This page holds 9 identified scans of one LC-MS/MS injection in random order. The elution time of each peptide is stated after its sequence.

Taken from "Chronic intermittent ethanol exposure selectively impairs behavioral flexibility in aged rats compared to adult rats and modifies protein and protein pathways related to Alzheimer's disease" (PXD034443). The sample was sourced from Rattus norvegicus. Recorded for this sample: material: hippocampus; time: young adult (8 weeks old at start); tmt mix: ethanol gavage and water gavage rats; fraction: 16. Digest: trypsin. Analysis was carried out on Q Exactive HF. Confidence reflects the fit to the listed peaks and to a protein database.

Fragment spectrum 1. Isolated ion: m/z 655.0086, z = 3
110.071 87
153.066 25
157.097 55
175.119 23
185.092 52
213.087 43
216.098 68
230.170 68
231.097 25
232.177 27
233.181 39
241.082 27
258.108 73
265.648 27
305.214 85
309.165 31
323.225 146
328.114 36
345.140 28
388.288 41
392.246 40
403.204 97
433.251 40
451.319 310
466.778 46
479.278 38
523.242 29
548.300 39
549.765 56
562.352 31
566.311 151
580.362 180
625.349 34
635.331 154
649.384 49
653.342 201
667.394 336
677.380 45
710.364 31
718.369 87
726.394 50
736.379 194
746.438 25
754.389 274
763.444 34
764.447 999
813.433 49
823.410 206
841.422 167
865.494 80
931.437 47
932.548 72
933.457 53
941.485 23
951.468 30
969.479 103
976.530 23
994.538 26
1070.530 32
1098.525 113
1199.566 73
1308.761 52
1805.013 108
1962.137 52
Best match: [+304.2071]-SSSSTSQETPSEK[+304.2071], probability 99%
Ions assigned: 451.319 y1 +K[+304.2071]; 580.362 y2 +E; 667.394 y3 +S; 764.447 y4 +P; 865.494 y5 +T; 433.251 y5^2; 994.538 y6 +E; 392.246 b1 +[+304.2071]-S; 479.278 b2 +S; 566.311 b3 +S; 653.342 b4 +S; 754.389 b5 +T; 841.422 b6 +S; 969.479 b7 +Q; 1098.525 b8 +E; 1199.566 b9 +T; 562.352 y2-H2O; 649.384 y3-H2O; 746.438 y4-H2O; 976.530 y6-H2O; 548.300 b3-H2O; 635.331 b4-H2O; 736.379 b5-H2O; 823.410 b6-H2O; 951.468 b7-H2O; 625.349 a4; 726.394 a5; 941.485 a7; 1070.530 a8; 157.097 PS-CO internal; 185.092 PS internal; 213.087 ET-H2O internal; 216.098 SQ internal; 231.097 ET internal; 258.108 QE internal; 345.140 SQE internal; 305.214 whole tag
RT: 28.2 min

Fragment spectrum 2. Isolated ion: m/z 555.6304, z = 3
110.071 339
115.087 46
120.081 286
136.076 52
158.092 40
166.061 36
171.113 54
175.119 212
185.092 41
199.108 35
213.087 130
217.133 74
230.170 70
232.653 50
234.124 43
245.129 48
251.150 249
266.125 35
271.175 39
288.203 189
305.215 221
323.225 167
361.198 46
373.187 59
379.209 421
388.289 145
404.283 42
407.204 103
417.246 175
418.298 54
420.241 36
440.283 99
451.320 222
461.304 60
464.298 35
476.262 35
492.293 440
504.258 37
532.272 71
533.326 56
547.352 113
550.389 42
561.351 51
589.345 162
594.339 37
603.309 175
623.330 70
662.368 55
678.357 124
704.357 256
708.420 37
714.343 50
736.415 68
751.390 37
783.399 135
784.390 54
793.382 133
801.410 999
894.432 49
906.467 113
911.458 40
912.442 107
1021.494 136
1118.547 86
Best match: LHQLPFQPTADELR, probability 99%
Ions assigned: 175.119 y1 +R; 288.203 y2 +L; 417.246 y3 +E; 532.272 y4 +D; 603.309 y5 +A; 704.357 y6 +T; 801.410 y7 +P; 251.150 b2 +LH; 379.209 b3 +Q; 492.293 b4 +L; 589.345 b5 +P; 736.415 b6 +F; 158.092 y1-NH3; 271.175 y2-NH3; 783.399 y7-H2O; 784.390 y7-NH3; 911.458 y8-H2O; 912.442 y8-NH3; 361.198 b3-H2O; 464.298 a4; 561.351 a5; 708.420 a6; 171.113 PT-CO internal; 199.108 PT internal; 217.133 PF-CO internal; 245.129 PF internal; 266.125 HQ internal; 373.187 PFQ internal; 476.262 HQLP internal; 110.071 imm(H); 120.081 imm(F)
RT: 52.5 min

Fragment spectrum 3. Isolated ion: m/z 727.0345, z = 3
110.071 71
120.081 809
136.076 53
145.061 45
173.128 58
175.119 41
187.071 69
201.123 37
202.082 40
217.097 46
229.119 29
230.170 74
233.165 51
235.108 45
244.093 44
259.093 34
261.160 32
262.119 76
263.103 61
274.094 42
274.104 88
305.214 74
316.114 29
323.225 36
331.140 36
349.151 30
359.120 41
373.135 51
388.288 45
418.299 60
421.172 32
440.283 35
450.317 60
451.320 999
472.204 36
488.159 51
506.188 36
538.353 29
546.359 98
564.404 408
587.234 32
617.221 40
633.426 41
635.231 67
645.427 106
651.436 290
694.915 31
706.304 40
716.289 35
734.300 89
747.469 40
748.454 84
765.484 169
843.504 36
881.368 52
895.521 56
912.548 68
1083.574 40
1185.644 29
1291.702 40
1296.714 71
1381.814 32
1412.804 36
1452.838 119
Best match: FDGGEEVFLSGEFNSLK[+304.2071], probability 99%
Ions assigned: 451.320 y1 +K[+304.2071]; 564.404 y2 +L; 651.436 y3 +S; 765.484 y4 +N; 912.548 y5 +F; 1185.644 y8 +SGE; 263.103 b2 +FD; 506.188 b5 +GGE; 635.231 b6 +E; 734.300 b7 +V; 881.368 b8 +F; 633.426 y3-H2O; 747.469 y4-H2O; 748.454 y4-NH3; 895.521 y5-NH3; 617.221 b6-H2O; 716.289 b7-H2O; 235.108 a2; 706.304 a7; 145.061 SG internal; 173.128 LS-CO internal; 187.071 GE internal; 201.123 LS internal; 202.082 NS internal; 229.119 EV internal; 233.165 FL-CO internal; 244.093 GGE internal; 259.093 EE internal; 261.160 FL internal; 262.119 FN internal; 274.104 SGE internal; 316.114 GEE internal; 331.140 FNS-H2O internal; 349.151 FNS internal; 359.120 DGGE internal; 373.135 GGEE internal; 421.172 SGEF internal; 120.081 imm(F); 305.214 whole tag
RT: 88.5 min

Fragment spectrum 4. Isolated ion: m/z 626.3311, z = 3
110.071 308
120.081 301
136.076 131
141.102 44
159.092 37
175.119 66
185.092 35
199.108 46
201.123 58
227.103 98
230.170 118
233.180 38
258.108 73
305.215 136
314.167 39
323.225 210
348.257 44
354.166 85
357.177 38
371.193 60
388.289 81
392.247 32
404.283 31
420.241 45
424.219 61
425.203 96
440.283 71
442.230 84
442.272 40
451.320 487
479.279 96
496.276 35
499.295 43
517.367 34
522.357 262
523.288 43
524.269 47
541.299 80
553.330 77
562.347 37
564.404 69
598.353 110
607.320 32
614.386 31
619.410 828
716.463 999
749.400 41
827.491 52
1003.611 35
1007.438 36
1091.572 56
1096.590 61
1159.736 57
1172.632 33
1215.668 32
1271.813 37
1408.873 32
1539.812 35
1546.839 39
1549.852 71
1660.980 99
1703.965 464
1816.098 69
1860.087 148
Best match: QELAVFC[+57.0215]SPEPPAK[+304.2071], probability 99%
Ions assigned: 451.320 y1 +K[+304.2071]; 522.357 y2 +A; 619.410 y3 +P; 716.463 y4 +P; 258.108 b2 +QE; 371.193 b3 +L; 442.230 b4 +A; 541.299 b5 +V; 827.491 y5-H2O; 354.166 b3-NH3; 424.219 b4-H2O; 425.203 b4-NH3; 523.288 b5-H2O; 524.269 b5-NH3; 185.092 SP internal; 199.108 PE-CO internal; 227.103 PE internal; 120.081 imm(F); 305.215 whole tag
RT: 65.0 min

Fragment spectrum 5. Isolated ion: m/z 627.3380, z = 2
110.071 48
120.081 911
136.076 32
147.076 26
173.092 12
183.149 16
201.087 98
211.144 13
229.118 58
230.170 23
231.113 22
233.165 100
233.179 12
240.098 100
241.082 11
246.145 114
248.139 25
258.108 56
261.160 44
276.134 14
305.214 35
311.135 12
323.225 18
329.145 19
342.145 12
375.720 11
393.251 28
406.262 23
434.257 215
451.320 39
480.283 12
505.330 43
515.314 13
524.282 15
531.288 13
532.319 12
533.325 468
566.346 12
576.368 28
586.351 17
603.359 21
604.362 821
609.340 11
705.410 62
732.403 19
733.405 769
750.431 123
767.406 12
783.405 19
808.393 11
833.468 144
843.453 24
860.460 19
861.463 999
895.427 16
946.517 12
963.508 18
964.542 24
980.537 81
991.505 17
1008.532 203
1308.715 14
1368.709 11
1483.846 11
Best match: [+304.2071]-EVAEQFLN, probability 99%
Ions assigned: 246.145 y2 +LN; 434.257 b1 +[+304.2071]-E; 533.325 b2 +V; 604.362 b3 +A; 733.405 b4 +E; 861.463 b5 +Q; 1008.532 b6 +F; 229.118 y2-NH3; 515.314 b2-H2O; 586.351 b3-H2O; 843.453 b5-H2O; 991.505 b6-NH3; 406.262 a1; 505.330 a2; 576.368 a3; 705.410 a4; 833.468 a5; 980.537 a6; 173.092 AE-CO internal; 201.087 AE internal; 233.165 FL-CO internal; 240.098 EQ-H2O internal; 248.139 QF-CO internal; 258.108 EQ internal; 261.160 FL internal; 276.134 QF internal; 311.135 AEQ-H2O internal; 329.145 AEQ internal; 120.081 imm(F); 305.214 whole tag
RT: 74.8 min

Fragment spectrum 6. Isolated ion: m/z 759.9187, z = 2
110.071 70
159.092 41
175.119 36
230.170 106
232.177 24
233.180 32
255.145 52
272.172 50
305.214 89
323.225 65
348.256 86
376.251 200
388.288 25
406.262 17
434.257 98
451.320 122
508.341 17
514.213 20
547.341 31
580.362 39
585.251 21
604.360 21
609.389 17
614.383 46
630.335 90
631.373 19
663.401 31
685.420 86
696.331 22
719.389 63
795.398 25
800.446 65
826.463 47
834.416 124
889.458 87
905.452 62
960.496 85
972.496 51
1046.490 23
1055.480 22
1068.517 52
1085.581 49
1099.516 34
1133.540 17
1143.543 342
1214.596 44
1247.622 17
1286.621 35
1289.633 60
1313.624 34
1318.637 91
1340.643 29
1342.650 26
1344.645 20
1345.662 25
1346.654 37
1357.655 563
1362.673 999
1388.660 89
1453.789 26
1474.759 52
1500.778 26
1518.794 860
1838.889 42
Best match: [+304.2071]-ELGN[+0.9840]DAYK[+304.2071], probability 99%
Ions assigned: 451.320 y1 +K[+304.2071]; 614.383 y2 +Y; 685.420 y3 +A; 800.446 y4 +D; 972.496 y6 +GN[+0.9840]; 1085.581 y7 +L; 434.257 b1 +[+304.2071]-E; 547.341 b2 +L; 604.360 b3 +G; 719.389 b4 +N[+0.9840]; 834.416 b5 +D; 905.452 b6 +A; 1068.517 b7 +Y; 406.262 a1; 305.214 whole tag
RT: 47.6 min

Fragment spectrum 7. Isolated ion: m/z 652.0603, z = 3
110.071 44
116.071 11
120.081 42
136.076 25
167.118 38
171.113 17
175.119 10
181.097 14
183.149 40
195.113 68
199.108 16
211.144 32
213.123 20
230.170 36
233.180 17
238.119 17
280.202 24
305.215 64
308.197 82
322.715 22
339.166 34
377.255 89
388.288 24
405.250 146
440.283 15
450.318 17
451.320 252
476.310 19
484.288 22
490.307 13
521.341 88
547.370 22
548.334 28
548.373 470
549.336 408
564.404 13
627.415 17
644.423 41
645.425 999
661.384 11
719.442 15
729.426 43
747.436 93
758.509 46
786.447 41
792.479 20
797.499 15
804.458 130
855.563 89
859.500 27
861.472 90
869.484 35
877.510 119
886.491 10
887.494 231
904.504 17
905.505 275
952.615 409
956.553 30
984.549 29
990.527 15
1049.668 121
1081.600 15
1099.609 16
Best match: [+304.2071]-PFPTGTPPPLPPK[+304.2071], probability 99%
Ions assigned: 451.320 y1 +K[+304.2071]; 548.373 y2 +P; 645.425 y3 +P; 758.509 y4 +L; 855.563 y5 +P; 952.615 y6 +P; 1049.668 y7 +P; 549.336 b2 +[+304.2071]-PF; 747.436 b4 +PT; 804.458 b5 +G; 905.505 b6 +T; 1099.609 b8 +PP; 627.415 y3-H2O; 729.426 b4-H2O; 786.447 b5-H2O; 887.494 b6-H2O; 984.549 b7-H2O; 1081.600 b8-H2O; 521.341 a2; 719.442 a4; 877.510 a6; 167.118 PP-CO internal; 171.113 PT-CO internal; 181.097 PT-H2O internal; 183.149 PL-CO internal; 195.113 PP internal; 199.108 PT internal; 211.144 PL internal; 308.197 PPL internal; 405.250 PPPL internal; 120.081 imm(F); 305.215 whole tag
RT: 76.6 min

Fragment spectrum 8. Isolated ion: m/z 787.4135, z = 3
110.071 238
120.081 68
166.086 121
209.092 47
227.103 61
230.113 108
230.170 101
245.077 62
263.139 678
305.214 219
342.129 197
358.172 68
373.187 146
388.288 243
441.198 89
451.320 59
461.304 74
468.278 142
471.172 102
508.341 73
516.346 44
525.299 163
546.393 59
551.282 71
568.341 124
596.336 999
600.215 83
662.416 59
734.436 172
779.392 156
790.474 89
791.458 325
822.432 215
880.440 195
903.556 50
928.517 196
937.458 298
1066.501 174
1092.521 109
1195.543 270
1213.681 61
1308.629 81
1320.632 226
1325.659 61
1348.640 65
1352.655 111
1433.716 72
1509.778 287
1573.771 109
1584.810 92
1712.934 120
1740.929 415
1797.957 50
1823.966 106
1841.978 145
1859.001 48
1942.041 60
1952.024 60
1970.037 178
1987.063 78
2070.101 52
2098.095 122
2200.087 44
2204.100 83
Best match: [+304.2071]-YGAPEDEELK[+304.2071]TQQPF, probability 99%
Ions assigned: 166.086 y1 +F; 263.139 y2 +P; 468.278 b1 +[+304.2071]-Y; 525.299 b2 +G; 596.336 b3 +A; 822.432 b5 +PE; 937.458 b6 +D; 1066.501 b7 +E; 1195.543 b8 +E; 1308.629 b9 +L; 1740.929 b10 +K[+304.2071]; 1841.978 b11 +T; 1970.037 b12 +Q; 2098.095 b13 +Q; 373.187 y3-H2O; 1823.966 b11-H2O; 1952.024 b12-H2O; 568.341 a3; 1712.934 a10; 1942.041 a12; 2070.101 a13; 209.092 PE-H2O internal; 227.103 PE internal; 230.113 TQ internal; 245.077 ED internal; 342.129 PED internal; 358.172 TQQ internal; 471.172 PEDE internal; 546.393 LK[+304.2071] internal; 600.215 PEDEE internal; 662.416 K[+304.2071]TQ internal; 790.474 K[+304.2071]TQQ internal; 120.081 imm(F); 305.214 whole tag
RT: 69.1 min

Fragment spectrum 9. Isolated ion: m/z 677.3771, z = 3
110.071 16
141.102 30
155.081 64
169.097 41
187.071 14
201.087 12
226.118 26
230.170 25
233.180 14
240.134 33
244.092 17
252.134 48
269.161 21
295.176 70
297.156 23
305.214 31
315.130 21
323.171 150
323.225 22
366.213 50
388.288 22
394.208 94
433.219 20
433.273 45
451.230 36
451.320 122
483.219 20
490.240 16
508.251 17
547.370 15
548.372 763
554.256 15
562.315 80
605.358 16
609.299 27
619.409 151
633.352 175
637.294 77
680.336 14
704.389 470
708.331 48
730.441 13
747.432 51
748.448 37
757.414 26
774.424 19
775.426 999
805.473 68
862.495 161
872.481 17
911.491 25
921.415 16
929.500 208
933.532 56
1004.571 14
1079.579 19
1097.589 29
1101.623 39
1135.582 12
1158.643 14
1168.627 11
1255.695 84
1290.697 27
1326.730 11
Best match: [+304.2071]-QEAAAPGPAAGGEAPK[+304.2071], probability 99%
Ions assigned: 451.320 y1 +K[+304.2071]; 548.372 y2 +P; 619.409 y3 +A; 748.448 y4 +E; 805.473 y5 +G; 862.495 y6 +G; 933.532 y7 +A; 1004.571 y8 +A; 1101.623 y9 +P; 1158.643 y10 +G; 1255.695 y11 +P; 1326.730 y12 +A; 433.273 b1 +[+304.2071]-Q; 562.315 b2 +E; 633.352 b3 +A; 704.389 b4 +A; 775.426 b5 +A; 872.481 b6 +P; 929.500 b7 +G; 1097.589 b9 +PA; 1168.627 b10 +A; 730.441 y4-H2O; 366.213 y4-NH3^2; 757.414 b5-H2O; 911.491 b7-H2O; 1079.579 b9-H2O; 605.358 a3; 747.432 a5; 141.102 AP-CO internal; 155.081 PG internal; 169.097 AP internal; 187.071 GE internal; 201.087 EA internal; 226.118 APG internal; 240.134 AAP internal; 244.092 GGE internal; 252.134 PGP internal; 297.156 AAPG internal; 315.130 AGGE internal; 323.171 APGP internal; 394.208 PGPAA internal; 451.230 PGPAAG internal; 483.219 PAAGGE internal; 305.214 whole tag
RT: 38.7 min